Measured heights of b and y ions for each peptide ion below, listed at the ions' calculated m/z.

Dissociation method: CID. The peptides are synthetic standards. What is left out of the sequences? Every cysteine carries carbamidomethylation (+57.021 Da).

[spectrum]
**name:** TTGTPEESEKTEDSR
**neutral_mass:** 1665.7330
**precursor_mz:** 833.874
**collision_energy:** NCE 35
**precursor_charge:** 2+
peak	mass/charge	int	annotation
1	260.124	1	b3
2	262.151	37	y2
3	361.172	4	b4
4	377.178	5	y3
5	458.225	1	b5
6	476.223	1	y8^2
7	506.221	4	y4
8	540.744	2	y9^2
9	587.267	2	b6
10	605.265	2	y10^2
11	607.268	17	y5
12	645.788	1	b12^2
13	653.792	100	y11^2
14	703.302	1	b13^2
15	704.315	7	y12^2
16	716.310	2	b7
17	732.826	42	y13^2
18	735.363	18	y6
19	783.350	8	y14^2
20	803.342	14	b8
21	864.406	6	y7
22	932.384	3	b9
23	951.438	23	y8
24	1060.479	4	b10
25	1080.480	14	y9
26	1161.527	3	b11
27	1209.523	4	y10
28	1290.570	5	b12
29	1306.576	65	y11
30	1405.597	55	b13
31	1407.623	2	y12
32	1464.645	4	y13
33	1492.629	1	b14

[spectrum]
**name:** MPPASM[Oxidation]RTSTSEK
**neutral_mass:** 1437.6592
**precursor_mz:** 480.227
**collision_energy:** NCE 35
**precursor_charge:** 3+
peak	mass/charge	int	annotation
1	147.113	1	y1
2	182.097	1	y3^2
3	229.101	4	b2
4	232.621	1	y4^2
5	276.137	1	y5^2
6	276.155	1	y2
7	326.153	1	b3
8	394.183	1	b7^2
9	397.190	1	b4
10	404.712	17	y7^2
11	444.707	1	b8^2
12	464.235	4	y4
13	488.223	1	b9^2
14	521.745	1	y9^2
15	538.747	1	b10^2
16	551.267	1	y5
17	557.264	2	y10^2
18	582.263	1	b11^2
19	605.790	100	y11^2
20	631.258	1	b6
21	646.784	1	b12^2
22	652.315	1	y6
23	654.317	59	y12^2
24	787.359	1	b7
25	808.416	1	y7
26	888.407	1	b8

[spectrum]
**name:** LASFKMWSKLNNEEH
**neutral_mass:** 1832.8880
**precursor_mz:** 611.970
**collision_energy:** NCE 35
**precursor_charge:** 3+
peak	mass/charge	int	annotation
1	185.128	5	b2
2	272.160	3	b3
3	274.166	1	b5^2
4	285.119	6	y2
5	378.170	3	y6^2
6	414.162	2	y3
7	419.229	2	b4
8	442.217	5	y7^2
9	476.241	3	b8^2
10	485.733	6	y8^2
11	528.205	6	y4
12	540.289	4	b9^2
13	547.324	5	b5
14	578.773	14	y9^2
15	596.831	14	b10^2
16	642.248	18	y5
17	644.293	24	y10^2
18	653.852	2	b11^2
19	678.364	5	b6
20	708.340	24	y11^2
21	710.874	9	b12^2
22	755.332	21	y6
23	775.395	17	b13^2
24	781.875	23	y12^2
25	825.391	100	y13^2
26	839.917	38	b14^2
27	860.909	27	y14^2
28	864.444	7	b7
29	883.427	3	y7
30	951.476	6	b8
31	970.459	8	y8
32	1079.571	3	b9
33	1156.538	2	y9
34	1192.655	1	b10
35	1287.579	1	y10
36	1306.698	1	b11
37	1420.741	1	b12
38	1549.783	1	b13

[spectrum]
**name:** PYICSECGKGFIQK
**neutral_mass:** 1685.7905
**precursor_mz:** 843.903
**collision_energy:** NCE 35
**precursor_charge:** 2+
peak	mass/charge	int	annotation
1	261.123	20	b2
2	275.171	7	y2
3	374.207	15	b3
4	388.255	10	y3
5	389.235	2	y7^2
6	469.250	2	y8^2
7	534.238	15	b4
8	535.324	11	y4
9	548.234	1	b9^2
10	576.744	2	b10^2
11	577.287	4	y10^2
12	592.345	44	y5
13	621.270	6	b5
14	650.278	6	b11^2
15	657.302	22	y11^2
16	706.820	6	b12^2
17	713.844	100	y12^2
18	720.440	9	y6
19	750.313	19	b6
20	770.850	21	b13^2
21	777.462	29	y7
22	795.376	34	y13^2
23	910.343	14	b7
24	937.492	40	y8
25	967.365	4	b8
26	1066.535	20	y9
27	1095.460	33	b9
28	1152.481	13	b10
29	1153.567	61	y10
30	1299.550	25	b11
31	1313.598	64	y11
32	1412.634	47	b12
33	1426.682	18	y12
34	1540.692	8	b13
35	1589.745	1	y13

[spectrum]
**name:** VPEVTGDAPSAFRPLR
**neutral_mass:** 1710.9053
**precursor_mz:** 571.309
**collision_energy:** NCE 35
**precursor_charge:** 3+
peak	mass/charge	int	annotation
1	175.119	1	y1
2	193.132	1	y3^2
3	197.128	3	b2
4	288.203	1	y2
5	326.171	20	b3
6	344.716	1	y5^2
7	380.235	1	y6^2
8	385.256	1	y3
9	423.751	1	y7^2
10	425.239	8	b4
11	472.277	8	y8^2
12	507.796	94	y9^2
13	526.287	5	b5
14	541.357	1	y4
15	565.309	7	y10^2
16	583.309	1	b6
17	593.820	55	y11^2
18	644.344	85	y12^2
19	688.425	1	y5
20	693.878	95	y13^2
21	698.336	13	b7
22	758.399	100	y14^2
23	769.373	2	b8
24	769.404	2	b15^2
25	806.926	25	y15^2
26	846.494	1	y7
27	866.425	1	b9
28	943.547	1	y8
29	953.457	1	b10
30	1014.584	1	y9
31	1024.495	1	b11

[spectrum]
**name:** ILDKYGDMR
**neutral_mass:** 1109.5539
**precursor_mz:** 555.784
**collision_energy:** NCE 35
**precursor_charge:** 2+
peak	mass/charge	int	annotation
1	175.119	2	y1
2	227.175	3	b2
3	239.608	1	y4^2
4	306.159	100	y2
5	317.184	1	b5^2
6	321.139	1	y5^2
7	342.202	4	b3
8	385.187	5	y6^2
9	403.208	1	b7^2
10	421.186	1	y3
11	442.700	15	y7^2
12	470.297	5	b4
13	478.208	10	y4
14	499.242	12	y8^2
15	633.361	7	b5
16	641.271	26	y5
17	690.382	1	b6
18	769.366	7	y6
19	805.409	99	b7
20	884.393	19	y7
21	936.450	1	b8
22	997.477	1	y8

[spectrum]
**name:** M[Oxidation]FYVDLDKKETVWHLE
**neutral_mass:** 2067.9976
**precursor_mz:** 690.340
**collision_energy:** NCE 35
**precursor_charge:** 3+
peak	mass/charge	int	annotation
1	261.145	3	y2
2	292.645	1	y4^2
3	295.111	9	b2
4	342.179	1	y5^2
5	392.703	1	y6^2
6	398.203	5	y3
7	457.224	1	y7^2
8	458.174	14	b3
9	514.742	1	b8^2
10	521.272	3	y8^2
11	557.243	3	b4
12	578.789	2	b9^2
13	584.283	10	y4
14	585.319	23	y9^2
15	643.310	6	b10^2
16	672.270	5	b5
17	683.351	1	y5
18	693.834	1	b11^2
19	699.375	15	y11^2
20	743.368	4	b12^2
21	756.888	22	y12^2
22	784.399	9	y6
23	785.354	6	b6
24	806.422	52	y13^2
25	836.408	4	b13^2
26	887.954	100	y14^2
27	900.381	8	b7
28	904.937	22	b14^2
29	913.441	9	y7
30	961.479	17	b15^2
31	961.488	17	y15^2
32	1028.476	2	b8
33	1041.536	3	y8
34	1156.571	1	b9
35	1169.631	1	y9
36	1284.658	1	y10
37	1285.613	1	b10
38	1397.742	1	y11
39	1485.729	1	b12
40	1512.769	1	y12
41	1611.838	1	y13

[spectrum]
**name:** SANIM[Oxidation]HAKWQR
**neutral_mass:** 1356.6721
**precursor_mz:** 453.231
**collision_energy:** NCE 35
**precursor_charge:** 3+
peak	mass/charge	int	annotation
1	159.076	8	b2
2	175.119	1	y1
3	245.132	1	y3^2
4	273.119	2	b3
5	303.178	1	y2
6	309.180	2	y4^2
7	335.652	1	b6^2
8	344.698	4	y5^2
9	371.171	1	b7^2
10	386.203	2	b4
11	413.228	5	y6^2
12	435.219	3	b8^2
13	486.745	15	y7^2
14	489.257	6	y3
15	528.258	1	b9^2
16	533.239	1	b5
17	543.287	20	y8^2
18	592.287	15	b10^2
19	600.309	100	y9^2
20	617.352	1	y4
21	635.827	9	y10^2
22	670.298	1	b6
23	688.389	1	y5
24	741.335	1	b7
25	825.448	1	y6
26	869.430	1	b8
27	972.483	1	y7

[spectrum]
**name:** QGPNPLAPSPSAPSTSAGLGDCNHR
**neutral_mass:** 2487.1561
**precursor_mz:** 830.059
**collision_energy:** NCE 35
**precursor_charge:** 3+
peak	mass/charge	int	annotation
1	283.140	1	b3
2	293.629	1	y4^2
3	312.178	1	y2
4	351.143	1	y5^2
5	397.183	1	b4
6	426.221	1	y3
7	464.706	1	y8^2
8	494.236	1	b5
9	500.225	1	y9^2
10	543.741	1	y10^2
11	586.251	3	y4
12	594.265	1	y11^2
13	607.320	2	b6
14	637.781	1	y12^2
15	678.357	7	b7
16	686.307	5	y13^2
17	701.278	1	y5
18	721.826	1	y14^2
19	758.300	6	y6
20	765.342	1	y15^2
21	775.410	1	b8
22	813.868	6	y16^2
23	857.384	2	y17^2
24	862.442	1	b9
25	871.384	1	y7
26	905.910	100	y18^2
27	928.405	4	y8
28	941.429	28	y19^2
29	997.971	3	y20^2
30	999.443	1	y9
31	1046.497	20	y21^2
32	1046.526	20	b11
33	1086.474	1	y10
34	1103.519	1	y22^2
35	1117.564	1	b12
36	1152.045	1	y23^2
37	1157.530	1	b24^2
38	1187.522	1	y11
39	1214.616	1	b13
40	1274.554	1	y12
41	1301.648	1	b14
42	1371.607	2	y13
43	1402.696	1	b15
44	1442.644	1	y14
45	1529.676	1	y15
46	1560.765	1	b17
47	1626.729	1	y16
48	1713.761	1	y17
49	1730.871	1	b19
50	1787.892	1	b20

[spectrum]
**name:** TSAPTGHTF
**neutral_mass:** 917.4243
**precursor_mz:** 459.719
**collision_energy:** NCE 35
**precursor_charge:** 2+
peak	mass/charge	int	annotation
1	166.086	4	y1
2	189.087	13	b2
3	231.111	1	y4^2
4	260.124	10	b3
5	267.134	2	y2
6	281.635	1	y5^2
7	326.656	1	b7^2
8	330.161	25	y6^2
9	357.177	9	b4
10	365.680	42	y7^2
11	377.180	5	b8^2
12	404.193	1	y3
13	409.196	2	y8^2
14	461.214	1	y4
15	515.246	1	b6
16	562.262	4	y5
17	652.305	2	b7
18	659.315	100	y6
19	730.352	41	y7
20	753.353	3	b8
21	817.384	2	y8